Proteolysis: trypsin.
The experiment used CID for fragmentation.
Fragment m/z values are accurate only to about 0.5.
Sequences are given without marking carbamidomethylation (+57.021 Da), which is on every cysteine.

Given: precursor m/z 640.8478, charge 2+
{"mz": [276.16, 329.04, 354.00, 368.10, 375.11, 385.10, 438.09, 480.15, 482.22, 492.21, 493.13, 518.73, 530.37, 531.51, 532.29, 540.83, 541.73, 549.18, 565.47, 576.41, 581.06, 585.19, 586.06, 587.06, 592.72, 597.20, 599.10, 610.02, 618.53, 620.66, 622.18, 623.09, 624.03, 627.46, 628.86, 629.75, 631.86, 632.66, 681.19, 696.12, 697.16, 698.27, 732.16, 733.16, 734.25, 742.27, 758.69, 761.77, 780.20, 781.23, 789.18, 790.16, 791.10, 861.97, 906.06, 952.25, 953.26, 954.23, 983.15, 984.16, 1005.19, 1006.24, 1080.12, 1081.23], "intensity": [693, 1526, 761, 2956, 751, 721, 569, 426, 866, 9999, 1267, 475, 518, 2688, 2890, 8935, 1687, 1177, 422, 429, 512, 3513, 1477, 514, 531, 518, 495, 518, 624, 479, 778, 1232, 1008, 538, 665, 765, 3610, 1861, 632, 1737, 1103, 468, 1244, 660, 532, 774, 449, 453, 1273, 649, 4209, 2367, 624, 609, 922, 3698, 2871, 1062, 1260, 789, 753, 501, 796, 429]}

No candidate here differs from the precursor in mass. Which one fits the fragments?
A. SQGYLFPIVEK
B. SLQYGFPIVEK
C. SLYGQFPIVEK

Answer: B
Matched b and y ions: 9 for A, 15 for B and 11 for C.

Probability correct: 99%
Peak assignments:
276.16,y2
375.11,y3
585.19,y5
732.16,y6
789.18,y7
952.25,y8
540.83,y9^2+
597.20,y10^2+
329.04,b3
492.21,b4
549.18,b5
696.12,b6
906.06,b8
631.86,precursor-18^2+
493.13,b4 isotope
586.06,y5 isotope
733.16,y6 isotope
790.16,y7 isotope
953.26,y8 isotope